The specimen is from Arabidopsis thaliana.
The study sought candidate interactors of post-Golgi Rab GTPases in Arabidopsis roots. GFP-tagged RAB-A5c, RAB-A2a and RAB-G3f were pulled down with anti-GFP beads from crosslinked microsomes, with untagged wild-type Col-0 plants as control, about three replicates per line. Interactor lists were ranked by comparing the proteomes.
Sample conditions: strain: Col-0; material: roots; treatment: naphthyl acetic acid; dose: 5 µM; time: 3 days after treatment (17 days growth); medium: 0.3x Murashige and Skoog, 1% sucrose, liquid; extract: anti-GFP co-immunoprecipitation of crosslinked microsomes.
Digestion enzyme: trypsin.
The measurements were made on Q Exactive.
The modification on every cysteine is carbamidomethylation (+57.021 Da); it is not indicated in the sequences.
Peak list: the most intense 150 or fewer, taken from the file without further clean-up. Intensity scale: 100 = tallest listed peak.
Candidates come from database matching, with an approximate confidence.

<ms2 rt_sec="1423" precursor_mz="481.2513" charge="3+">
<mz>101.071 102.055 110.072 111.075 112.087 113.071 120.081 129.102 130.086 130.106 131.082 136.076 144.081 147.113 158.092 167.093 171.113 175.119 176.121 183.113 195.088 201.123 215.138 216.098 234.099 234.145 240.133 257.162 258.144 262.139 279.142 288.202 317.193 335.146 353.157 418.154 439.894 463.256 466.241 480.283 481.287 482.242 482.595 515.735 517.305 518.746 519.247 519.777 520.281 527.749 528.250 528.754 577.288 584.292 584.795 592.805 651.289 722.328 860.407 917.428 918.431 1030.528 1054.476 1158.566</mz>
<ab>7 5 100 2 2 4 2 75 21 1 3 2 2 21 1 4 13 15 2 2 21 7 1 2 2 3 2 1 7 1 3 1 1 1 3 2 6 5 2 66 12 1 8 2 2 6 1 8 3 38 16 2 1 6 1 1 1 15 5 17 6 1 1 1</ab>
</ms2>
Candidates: {"HGGTLTSREDLQK": "high"}
Modified residues: none
Chemical formula: C59H100N20O22
Calculated monoisotopic mass: 1440.7321 Da
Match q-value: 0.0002
Precursor neutral mass: 1440.732 Da
Annotated peaks: 101.071 imm. Q | 102.055 imm. E | 110.072 imm. H | 111.075 imm. H isotope | 112.087 imm. R-NH3 | 129.102 y1-H2O | 130.086 y1-NH3 | 130.106 y1-H2O isotope | 147.113 y1 | 167.093 a2 | 195.088 b2 | 215.138 int TL | 216.098 int GGT | 234.099 b3-H2O | 257.162 y2-H2O | 258.144 y2-NH3 | 335.146 b4-H2O | 353.157 b4 | 466.241 b5 | 518.746 b10-H2O^2+ | 519.247 b10-H2O^2+ isotope | 527.749 b10^2+ | 528.250 b10^2+ isotope | 528.754 b10^2+ 2nd isotope | 584.292 b11^2+ | 584.795 b11^2+ isotope